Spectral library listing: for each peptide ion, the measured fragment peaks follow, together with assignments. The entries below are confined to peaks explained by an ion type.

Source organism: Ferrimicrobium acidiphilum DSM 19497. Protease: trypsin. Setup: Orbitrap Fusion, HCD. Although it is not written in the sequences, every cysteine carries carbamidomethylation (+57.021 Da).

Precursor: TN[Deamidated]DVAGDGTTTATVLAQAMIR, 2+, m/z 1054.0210
332.109 55 b3
431.175 27 b4
490.280 38 y4
502.215 30 b5
689.375 34 y6
802.457 82 y7
901.524 45 y8
1002.580 100 y9
1073.616 65 y10
1174.672 74 y11
1275.713 85 y12
1376.729 30 y13
1433.765 80 y14
1605.823 91 y16
1676.873 55 y17
Conf.: 95%